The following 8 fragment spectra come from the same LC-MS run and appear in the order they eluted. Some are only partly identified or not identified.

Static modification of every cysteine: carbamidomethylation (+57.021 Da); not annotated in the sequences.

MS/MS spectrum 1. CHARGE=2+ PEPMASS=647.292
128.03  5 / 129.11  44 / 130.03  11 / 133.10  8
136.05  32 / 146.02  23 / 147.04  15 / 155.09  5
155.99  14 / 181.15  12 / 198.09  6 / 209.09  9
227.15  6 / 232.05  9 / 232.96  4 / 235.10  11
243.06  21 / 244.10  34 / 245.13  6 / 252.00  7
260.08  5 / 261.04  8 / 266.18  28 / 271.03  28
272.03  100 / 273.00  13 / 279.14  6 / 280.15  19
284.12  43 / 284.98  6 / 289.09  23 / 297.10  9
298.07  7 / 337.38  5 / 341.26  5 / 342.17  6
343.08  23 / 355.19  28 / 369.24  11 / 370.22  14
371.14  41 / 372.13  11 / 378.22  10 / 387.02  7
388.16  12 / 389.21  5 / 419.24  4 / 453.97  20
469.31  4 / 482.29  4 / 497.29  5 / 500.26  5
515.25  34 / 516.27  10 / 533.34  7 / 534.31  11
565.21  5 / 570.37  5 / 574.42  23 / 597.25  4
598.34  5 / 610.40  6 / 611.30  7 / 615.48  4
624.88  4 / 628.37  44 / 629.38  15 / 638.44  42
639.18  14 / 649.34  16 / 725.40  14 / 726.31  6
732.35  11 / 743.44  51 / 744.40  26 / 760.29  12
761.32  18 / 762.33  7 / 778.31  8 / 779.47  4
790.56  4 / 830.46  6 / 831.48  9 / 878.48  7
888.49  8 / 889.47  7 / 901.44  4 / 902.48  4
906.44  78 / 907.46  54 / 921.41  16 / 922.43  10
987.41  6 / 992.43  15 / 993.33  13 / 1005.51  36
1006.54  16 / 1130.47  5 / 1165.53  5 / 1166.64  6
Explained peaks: 272.03 = b2-NH3, 906.44 = y7, 907.46 = y7 isotope, 743.44 = y6, 129.11 = y1-H2O, 628.37 = y5, 284.12 = y2, 638.44 = precursor-H2O(2+), 371.14 = b3-NH3, 1005.51 = y8, 515.25 = y4, 136.05 = Imm-Y, 271.03 = b2-H2O, 355.19 = y3, 266.18 = y2-H2O, 744.40 = y6 isotope, 289.09 = b2, 574.42 = b9(2+) or y9-H2O(2+), 453.97 = y7(2+), 761.32 = b6-H2O, 649.34 = b5-NH3, 921.41 = b7-H2O, 1006.54 = y8 isotope, 629.38 = y5 isotope, 992.43 = b8-H2O, 370.22 = b3-H2O, 725.40 = y6-H2O, 388.16 = b3, 372.13 = b3-NH3 isotope, 534.31 = b4-NH3, 516.27 = y4 isotope, 922.43 = b7-H2O isotope, 261.04 = a2, 611.30 = y5-NH3, 533.34 = b4-H2O, 987.41 = y8-H2O, 1130.47 = b9-NH3, 1165.53 = y9, 497.29 = y4-H2O
Sequence: QCVYDLCAHK
Certainty: confident, 99%
Molecular formula: C54H84N16O17S2; Observed mass: 1292.569 Da

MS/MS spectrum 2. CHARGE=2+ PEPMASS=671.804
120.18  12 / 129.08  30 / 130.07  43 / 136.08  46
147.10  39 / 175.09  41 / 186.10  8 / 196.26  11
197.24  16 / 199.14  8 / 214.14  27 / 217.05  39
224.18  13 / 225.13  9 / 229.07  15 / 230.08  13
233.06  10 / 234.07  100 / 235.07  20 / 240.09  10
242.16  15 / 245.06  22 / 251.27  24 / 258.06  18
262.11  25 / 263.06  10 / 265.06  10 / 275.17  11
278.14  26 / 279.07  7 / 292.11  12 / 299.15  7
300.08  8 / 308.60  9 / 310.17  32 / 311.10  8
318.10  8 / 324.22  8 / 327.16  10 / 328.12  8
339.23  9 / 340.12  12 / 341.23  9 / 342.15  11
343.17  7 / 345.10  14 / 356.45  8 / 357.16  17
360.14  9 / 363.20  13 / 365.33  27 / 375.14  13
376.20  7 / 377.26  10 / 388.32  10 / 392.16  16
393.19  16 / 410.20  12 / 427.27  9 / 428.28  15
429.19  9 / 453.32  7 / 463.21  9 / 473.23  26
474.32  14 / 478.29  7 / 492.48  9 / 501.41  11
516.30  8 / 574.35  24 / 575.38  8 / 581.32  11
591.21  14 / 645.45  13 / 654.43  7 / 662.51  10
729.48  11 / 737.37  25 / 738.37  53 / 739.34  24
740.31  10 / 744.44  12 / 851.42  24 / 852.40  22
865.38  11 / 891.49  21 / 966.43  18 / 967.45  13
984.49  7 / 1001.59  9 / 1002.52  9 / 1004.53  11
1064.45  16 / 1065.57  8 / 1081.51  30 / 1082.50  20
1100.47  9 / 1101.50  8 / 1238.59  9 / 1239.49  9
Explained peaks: 234.07 = a2, 136.08 = Imm-Y, 130.07 = y1-NH3, 147.10 = y1, 310.17 = y2, 1081.51 = y8, 129.08 = y1-H2O, 473.23 = y3, 262.11 = b2, 737.37 = y5, 574.35 = y4, 245.06 = b2-NH3, 1082.50 = y8 isotope, 966.43 = y7, 1064.45 = y8-NH3, 967.45 = y7 isotope, 292.11 = y2-H2O, 120.18 = Imm-F, 865.38 = y6, 377.26 = b3, 360.14 = b3-NH3, 575.38 = y4 isotope, 1065.57 = y8-NH3 isotope, 478.29 = b4
Sequence: NFDTQYTYYK
Certainty: confident, 99%
Molecular formula: C63H83N13O20; Observed mass: 1341.593 Da

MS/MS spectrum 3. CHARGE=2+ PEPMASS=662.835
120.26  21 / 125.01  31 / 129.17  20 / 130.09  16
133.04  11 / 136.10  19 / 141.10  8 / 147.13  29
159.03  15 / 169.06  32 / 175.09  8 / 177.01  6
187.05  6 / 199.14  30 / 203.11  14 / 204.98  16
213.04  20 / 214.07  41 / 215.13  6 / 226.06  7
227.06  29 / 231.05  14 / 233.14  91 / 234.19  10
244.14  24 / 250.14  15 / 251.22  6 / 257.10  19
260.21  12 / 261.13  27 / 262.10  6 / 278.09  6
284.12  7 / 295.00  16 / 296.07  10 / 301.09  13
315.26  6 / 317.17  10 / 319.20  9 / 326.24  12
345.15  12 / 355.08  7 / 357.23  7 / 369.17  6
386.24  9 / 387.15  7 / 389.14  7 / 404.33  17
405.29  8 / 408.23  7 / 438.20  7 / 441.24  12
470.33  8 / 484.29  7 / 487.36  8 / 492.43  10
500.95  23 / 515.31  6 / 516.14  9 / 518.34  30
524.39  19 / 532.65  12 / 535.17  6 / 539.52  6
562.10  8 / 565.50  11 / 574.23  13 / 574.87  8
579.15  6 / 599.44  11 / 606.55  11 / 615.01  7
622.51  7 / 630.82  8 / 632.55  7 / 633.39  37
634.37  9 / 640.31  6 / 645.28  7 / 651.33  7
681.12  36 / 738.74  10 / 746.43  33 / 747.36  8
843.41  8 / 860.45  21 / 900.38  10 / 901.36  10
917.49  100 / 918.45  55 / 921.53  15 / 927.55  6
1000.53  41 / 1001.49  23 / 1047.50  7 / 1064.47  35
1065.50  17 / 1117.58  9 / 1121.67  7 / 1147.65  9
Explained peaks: 917.49 = y9, 233.14 = a2, 918.45 = y9 isotope, 633.39 = y6, 1064.47 = y10, 746.43 = y7, 518.34 = y5, 147.13 = y1, 261.13 = b2, 860.45 = y8, 129.17 = y1-H2O, 404.33 = y4, 921.53 = b8, 260.21 = y2, 606.55 = y11(2+), 317.17 = y3 or y6(2+), 386.24 = y4-H2O, 634.37 = y6 isotope, 843.41 = y8-NH3, 747.36 = y7 isotope, 408.23 = b3, 579.15 = b5
Sequence: IFM(+15.99)GNLDNSGLK
Certainty: confident, 99%
Molecular formula: C57H93N15O19S; Observed mass: 1323.655 Da

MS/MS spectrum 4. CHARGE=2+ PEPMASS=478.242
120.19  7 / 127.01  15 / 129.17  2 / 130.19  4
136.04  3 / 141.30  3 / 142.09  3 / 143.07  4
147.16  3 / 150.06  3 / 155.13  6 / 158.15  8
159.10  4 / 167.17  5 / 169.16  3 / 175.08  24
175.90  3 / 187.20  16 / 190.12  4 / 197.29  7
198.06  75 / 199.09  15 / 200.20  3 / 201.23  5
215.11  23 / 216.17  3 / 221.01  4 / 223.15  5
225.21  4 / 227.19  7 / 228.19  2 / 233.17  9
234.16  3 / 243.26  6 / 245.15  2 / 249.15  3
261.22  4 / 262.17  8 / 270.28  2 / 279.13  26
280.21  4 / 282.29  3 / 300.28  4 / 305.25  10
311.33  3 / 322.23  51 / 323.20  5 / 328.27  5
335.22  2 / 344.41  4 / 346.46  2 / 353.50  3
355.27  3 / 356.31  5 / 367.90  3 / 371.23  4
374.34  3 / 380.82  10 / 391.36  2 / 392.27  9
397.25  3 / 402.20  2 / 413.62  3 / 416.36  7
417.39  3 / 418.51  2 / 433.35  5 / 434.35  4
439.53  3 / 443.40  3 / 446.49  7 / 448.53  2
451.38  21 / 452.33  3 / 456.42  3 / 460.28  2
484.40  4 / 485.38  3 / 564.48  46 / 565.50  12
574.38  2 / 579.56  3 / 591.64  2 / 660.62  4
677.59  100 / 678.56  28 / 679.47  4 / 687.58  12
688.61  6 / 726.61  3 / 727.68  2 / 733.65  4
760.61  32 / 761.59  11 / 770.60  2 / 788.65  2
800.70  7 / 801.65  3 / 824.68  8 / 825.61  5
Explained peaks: 677.59 = y5, 322.23 = y2, 564.48 = y4, 678.56 = y5 isotope, 279.13 = b2, 175.08 = y1, 451.38 = y3, 565.50 = y4 isotope, 305.25 = y2-NH3, 392.27 = b3, 158.15 = y1-NH3, 824.68 = y6, 120.19 = Imm-F, 825.61 = y6 isotope, 261.22 = b2-H2O, 452.33 = y3 isotope, 374.34 = b3-H2O
Sequence: MM(+15.99)LLEFR
Certainty: tentative, 60%
Other possibilities: M(+15.99)MLLEFR [doubtful, 35%]
The site of the modification is ambiguous.
Observed mass: 954.469 Da

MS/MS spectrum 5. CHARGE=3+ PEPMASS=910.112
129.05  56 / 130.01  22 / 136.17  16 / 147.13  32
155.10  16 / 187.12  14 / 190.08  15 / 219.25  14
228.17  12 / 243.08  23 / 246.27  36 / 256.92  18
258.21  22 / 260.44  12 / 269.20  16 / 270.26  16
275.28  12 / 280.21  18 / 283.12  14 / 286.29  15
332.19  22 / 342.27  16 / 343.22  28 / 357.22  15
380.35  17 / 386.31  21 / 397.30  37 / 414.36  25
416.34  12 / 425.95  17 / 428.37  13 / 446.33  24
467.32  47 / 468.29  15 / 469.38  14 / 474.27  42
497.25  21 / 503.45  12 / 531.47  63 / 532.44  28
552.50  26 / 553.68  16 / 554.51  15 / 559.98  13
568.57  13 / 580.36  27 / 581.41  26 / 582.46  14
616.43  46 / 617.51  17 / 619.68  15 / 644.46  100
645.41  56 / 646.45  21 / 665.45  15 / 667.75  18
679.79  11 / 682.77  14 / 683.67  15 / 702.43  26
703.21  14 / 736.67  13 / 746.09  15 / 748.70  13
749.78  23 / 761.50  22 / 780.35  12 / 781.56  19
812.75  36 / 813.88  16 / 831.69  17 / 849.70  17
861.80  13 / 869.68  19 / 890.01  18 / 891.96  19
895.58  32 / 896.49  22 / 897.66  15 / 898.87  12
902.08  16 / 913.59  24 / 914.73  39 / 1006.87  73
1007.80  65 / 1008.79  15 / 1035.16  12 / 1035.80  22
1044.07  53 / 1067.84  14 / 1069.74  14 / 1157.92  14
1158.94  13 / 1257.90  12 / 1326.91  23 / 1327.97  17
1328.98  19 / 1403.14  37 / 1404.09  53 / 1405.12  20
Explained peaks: 644.46 = b5, 1006.87 = y8, 531.47 = b4, 474.27 = b3, 1403.14 = y12, 246.27 = y2, 812.75 = b7, 147.13 = y1, 895.58 = b8-H2O, 532.44 = b4 isotope, 913.59 = b8, 446.33 = a3, 1326.91 = b13, 896.49 = b8-H2O isotope, 831.69 = y15(2+), 1327.97 = b13 isotope, 136.17 = Imm-Y, 813.88 = b7 isotope, 190.08 = b1, 1067.84 = b10
Sequence: (+42.01)-M(+15.99)FHGIPATPGMGAPGNKPELYEEVK
Certainty: confident, 99%
Molecular formula: C122H186N30O37S2; Protein match: Vacuolar protein sorting-associated protein 28 homolog (VPS28, A0A8D0SK51); Observed mass: 2727.314 Da

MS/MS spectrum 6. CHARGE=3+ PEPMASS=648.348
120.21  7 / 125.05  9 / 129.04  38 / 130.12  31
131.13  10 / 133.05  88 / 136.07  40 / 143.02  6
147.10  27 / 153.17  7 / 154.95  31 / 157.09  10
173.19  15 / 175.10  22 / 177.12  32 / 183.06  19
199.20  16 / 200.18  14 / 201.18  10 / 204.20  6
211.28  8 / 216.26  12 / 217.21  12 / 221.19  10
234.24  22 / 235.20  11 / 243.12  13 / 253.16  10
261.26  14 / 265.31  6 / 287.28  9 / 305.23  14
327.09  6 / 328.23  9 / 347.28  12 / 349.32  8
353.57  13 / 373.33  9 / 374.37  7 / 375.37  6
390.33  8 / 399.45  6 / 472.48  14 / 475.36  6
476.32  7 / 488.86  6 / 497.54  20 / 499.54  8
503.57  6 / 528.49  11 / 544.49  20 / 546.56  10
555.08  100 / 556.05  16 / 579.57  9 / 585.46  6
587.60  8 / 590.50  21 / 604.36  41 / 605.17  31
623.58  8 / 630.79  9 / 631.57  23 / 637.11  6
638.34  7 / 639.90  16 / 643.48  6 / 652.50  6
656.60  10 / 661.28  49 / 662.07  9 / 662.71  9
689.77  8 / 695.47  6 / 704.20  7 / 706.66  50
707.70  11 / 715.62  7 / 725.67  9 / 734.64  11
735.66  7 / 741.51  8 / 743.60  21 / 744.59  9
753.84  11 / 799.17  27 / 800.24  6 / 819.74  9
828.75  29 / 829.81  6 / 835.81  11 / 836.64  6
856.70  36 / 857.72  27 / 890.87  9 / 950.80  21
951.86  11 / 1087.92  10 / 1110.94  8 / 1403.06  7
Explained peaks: 555.08 = b9(2+), 661.28 = b11(2+), 604.36 = b10(2+), 136.07 = b2(2+), 856.70 = b7, 147.10 = y1, 799.17 = b13(2+), 234.24 = y2, 743.60 = b6, 950.80 = y8, 497.54 = b8(2+), 544.49 = y9(2+), 216.26 = y2-H2O, 347.28 = y3, 734.64 = b12(2+), 951.86 = y8 isotope, 835.81 = y7, 528.49 = b4, 656.60 = b5, 1087.92 = y9, 744.59 = b6 isotope, 725.67 = b12-H2O(2+) or b6-H2O, 623.58 = y5, 715.62 = a6, 120.21 = Imm-F, 836.64 = y7 isotope, 399.45 = b3
Sequence: RLEEQSLHDVLFELSK
Certainty: confident, 99%
Molecular formula: C86H139N23O28; Observed mass: 1942.022 Da

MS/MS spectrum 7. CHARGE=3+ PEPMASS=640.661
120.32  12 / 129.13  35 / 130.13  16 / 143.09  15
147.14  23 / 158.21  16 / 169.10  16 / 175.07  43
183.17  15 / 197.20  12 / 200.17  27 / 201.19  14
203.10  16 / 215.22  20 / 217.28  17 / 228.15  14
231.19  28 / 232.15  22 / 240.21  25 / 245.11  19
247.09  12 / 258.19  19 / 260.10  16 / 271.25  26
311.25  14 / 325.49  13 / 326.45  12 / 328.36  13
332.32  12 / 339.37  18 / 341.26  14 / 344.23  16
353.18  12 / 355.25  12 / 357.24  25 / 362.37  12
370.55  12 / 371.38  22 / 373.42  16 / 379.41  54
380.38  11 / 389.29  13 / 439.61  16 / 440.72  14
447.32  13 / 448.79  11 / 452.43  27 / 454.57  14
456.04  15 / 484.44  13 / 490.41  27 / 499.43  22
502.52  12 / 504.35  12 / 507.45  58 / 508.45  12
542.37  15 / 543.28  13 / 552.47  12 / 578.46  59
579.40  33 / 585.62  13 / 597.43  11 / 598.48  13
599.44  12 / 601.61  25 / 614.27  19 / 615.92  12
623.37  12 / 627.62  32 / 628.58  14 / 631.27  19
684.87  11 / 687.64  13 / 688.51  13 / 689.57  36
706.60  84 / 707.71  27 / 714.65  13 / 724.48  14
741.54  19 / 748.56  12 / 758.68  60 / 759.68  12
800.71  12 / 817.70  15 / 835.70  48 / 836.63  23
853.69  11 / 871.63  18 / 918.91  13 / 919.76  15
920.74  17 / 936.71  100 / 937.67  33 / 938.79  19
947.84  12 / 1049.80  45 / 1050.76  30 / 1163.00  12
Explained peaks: 936.71 = y8, 706.60 = y6, 758.68 = b7, 578.46 = y5, 507.45 = y4, 379.41 = y3, 835.70 = y7, 1049.80 = y9, 175.07 = y1, 689.57 = y6-NH3, 937.67 = y8 isotope, 627.62 = b6, 1050.76 = y9 isotope, 271.25 = b3, 836.63 = y7 isotope, 499.43 = b5, 741.54 = b7-NH3, 871.63 = b8, 628.58 = b6 isotope, 120.32 = Imm-F, 370.55 = b4, 759.68 = b7 isotope, 508.45 = y4 isotope, 380.38 = y3 isotope
Sequence: AAQVEQMLLTEQAQFGR
Certainty: confident, 99%
Molecular formula: C82H134N24O27S; Observed mass: 1918.961 Da

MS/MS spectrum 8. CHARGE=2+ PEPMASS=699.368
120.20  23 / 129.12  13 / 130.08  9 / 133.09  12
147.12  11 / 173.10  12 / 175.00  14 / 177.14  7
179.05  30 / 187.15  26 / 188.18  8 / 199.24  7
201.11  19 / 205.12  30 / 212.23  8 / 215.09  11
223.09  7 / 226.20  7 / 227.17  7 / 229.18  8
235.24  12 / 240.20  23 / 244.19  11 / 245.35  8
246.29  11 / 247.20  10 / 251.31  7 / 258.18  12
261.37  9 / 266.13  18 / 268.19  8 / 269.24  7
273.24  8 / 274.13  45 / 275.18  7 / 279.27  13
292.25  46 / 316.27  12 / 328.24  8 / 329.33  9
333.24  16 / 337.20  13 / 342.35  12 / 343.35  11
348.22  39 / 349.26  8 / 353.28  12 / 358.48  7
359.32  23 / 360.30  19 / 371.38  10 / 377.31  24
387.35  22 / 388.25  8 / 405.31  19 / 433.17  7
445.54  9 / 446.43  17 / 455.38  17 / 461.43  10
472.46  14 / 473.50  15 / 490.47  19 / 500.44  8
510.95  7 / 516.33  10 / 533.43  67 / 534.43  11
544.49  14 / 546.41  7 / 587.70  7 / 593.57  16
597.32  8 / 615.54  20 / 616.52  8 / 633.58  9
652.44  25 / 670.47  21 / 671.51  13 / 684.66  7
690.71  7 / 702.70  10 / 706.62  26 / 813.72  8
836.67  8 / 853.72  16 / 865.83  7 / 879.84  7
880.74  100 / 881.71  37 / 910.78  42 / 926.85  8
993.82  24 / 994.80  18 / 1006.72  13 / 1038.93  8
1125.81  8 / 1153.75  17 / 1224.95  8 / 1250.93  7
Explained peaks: 880.74 = y8, 533.43 = y5, 292.25 = b3, 274.13 = b3-H2O, 881.71 = y8 isotope, 205.12 = b2, 179.05 = y1, 187.15 = b2-H2O, 652.44 = y6-H2O, 377.31 = a4, 993.82 = y9, 387.35 = b4-H2O, 670.47 = y6, 615.54 = b6, 405.31 = b4, 490.47 = a5, 266.13 = y2, 994.80 = y9 isotope, 337.20 = y3, 534.43 = y5 isotope, 616.52 = b6 isotope, 388.25 = b4-H2O isotope, 500.44 = b5-H2O, 865.83 = b8, 1250.93 = y12, 177.14 = a2, 690.71 = precursor-H2O(2+)
Sequence: FGSLLPIHPVASC
Certainty: confident, 99%
Molecular formula: C64H100N16O17S; Observed mass: 1396.721 Da

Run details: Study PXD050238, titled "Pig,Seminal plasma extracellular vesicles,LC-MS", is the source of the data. The sample was prepared from Sus scrofa domesticus. The sample: strain: Yorkshire; material: seminal plasma extracellular vesicles; extract: ultracentrifugation-isolated vesicles, urea lysis, FASP trypsin digest. Proteolytic enzyme: trypsin. Acquired on Orbitrap Fusion with HCD. Fragment tolerance: 0.5 m/z.